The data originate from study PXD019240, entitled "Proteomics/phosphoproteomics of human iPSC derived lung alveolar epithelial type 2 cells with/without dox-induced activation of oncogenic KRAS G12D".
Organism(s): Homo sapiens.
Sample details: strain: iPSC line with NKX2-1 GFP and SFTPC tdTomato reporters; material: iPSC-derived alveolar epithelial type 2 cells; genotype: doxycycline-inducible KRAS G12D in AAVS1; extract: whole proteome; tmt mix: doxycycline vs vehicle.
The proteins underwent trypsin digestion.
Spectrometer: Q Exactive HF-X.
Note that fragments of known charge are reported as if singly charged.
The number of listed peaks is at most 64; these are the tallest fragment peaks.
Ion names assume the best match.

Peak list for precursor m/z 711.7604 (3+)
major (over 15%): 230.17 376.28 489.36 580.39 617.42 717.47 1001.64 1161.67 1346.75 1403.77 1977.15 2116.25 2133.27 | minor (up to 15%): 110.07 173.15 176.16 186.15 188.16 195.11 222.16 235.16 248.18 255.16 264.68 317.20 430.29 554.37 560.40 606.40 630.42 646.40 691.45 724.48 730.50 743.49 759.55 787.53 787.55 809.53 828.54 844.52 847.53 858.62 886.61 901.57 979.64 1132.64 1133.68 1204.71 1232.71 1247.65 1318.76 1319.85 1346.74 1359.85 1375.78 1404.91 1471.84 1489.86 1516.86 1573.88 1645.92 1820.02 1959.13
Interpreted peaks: 376.28 = y1+, 489.36 = y2+, 560.40 = y3+, 617.42 = y4+, 730.50 = y5+, 787.53 = y6+, 901.57 = y7+, 1132.64 = y9+, 1247.65 = y10+, 1346.74 = y11+, 317.20 = b1+, 430.29 = b2+, 787.55 = b3+, 886.61 = b4+, 1001.64 = b5+, 1161.67 = b6+, 1232.71 = b7+, 1346.75 = b8+, 1403.77 = b9+, 1516.86 = b10+, 1573.88 = b11+, 759.55 = a3+, 858.62 = a4+, 1133.68 = a6+, 1204.71 = a7+, 1318.76 = a8+, 1375.78 = a9+, 2133.27 = p+, 230.17 = intact tag
Suggested sequence: [+229.1629]-SLK[+229.1629]VDC[+57.0215]ANGIGALK[+229.1629] [high]
PTMs: a TMT 6/10/11-plex tag on the N-terminus, a TMT 6/10/11-plex tag on K3, carbamidomethylation on C6 and a TMT 6/10/11-plex tag on K14
Calculated monoisotopic mass: 2132.2596 Da
Precursor error: -0.1 ppm
Share of listed intensity explained: 66%
Bond coverage: 13 of 13
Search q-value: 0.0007
Order not fixed by the main ion series: none